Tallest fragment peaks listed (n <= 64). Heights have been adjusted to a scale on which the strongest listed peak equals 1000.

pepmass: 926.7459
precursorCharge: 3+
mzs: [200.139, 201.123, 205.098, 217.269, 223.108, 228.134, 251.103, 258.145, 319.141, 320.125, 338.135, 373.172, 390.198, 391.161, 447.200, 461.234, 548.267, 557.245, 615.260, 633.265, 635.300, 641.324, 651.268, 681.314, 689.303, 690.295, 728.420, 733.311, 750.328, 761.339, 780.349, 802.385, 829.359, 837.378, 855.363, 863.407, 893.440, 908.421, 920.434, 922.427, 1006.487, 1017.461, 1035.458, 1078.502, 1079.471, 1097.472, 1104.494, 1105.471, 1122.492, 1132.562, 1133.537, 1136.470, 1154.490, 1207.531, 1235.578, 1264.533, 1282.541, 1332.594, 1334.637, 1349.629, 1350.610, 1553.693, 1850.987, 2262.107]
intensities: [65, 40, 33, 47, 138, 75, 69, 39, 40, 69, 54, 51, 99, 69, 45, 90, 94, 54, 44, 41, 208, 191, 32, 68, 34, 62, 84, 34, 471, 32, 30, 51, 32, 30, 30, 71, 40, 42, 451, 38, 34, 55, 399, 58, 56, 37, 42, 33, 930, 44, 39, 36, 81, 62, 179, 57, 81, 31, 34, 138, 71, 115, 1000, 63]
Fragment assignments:
200.139: int NL-CO
201.123: int LS
205.098: int GF
223.108: a2
228.134: int NL
251.103: b2
258.145: y2-H2O
319.141: int GFN
320.125: b3-H2O
338.135: b3
373.172: y3-NH3
390.198: y3
391.161: b4-H2O
461.234: y4
548.267: y5
633.265: b8-H2O
635.300: y6
651.268: b8
750.328: y7
855.363: b10
863.407: y8
920.434: y9
1017.461: y10-H2O
1035.458: y10
1097.472: b14
1104.494: y11-H2O
1105.471: y11-NH3
1122.492: y11
1136.470: b15-H2O
1154.490: b15
1235.578: y12
1264.533: b17-H2O
1282.541: b17
1332.594: y13-NH3
1349.629: y13
1553.693: y15
Top hit: SYSAGGGAGFGGGAGAGFNLSDGIDSSANEK - firm, 99%
Calculated mass: 2777.2165 Da
Explained intensity: 65%
Bond coverage: 19 of 30
Source protein: Keratin 17 (krt17, Q1LXJ1)
Observed mass: 2777.216 Da

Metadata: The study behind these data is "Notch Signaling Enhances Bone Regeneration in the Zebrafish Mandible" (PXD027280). The biological source of the sample is Danio rerio. Sample details: material: regenerating mandible tissue. Protease: trypsin. Mass spectrometer: Q Exactive HF. The peak lists were processed by MaxQuant, which moves fragments of known charge to their 1+ m/z.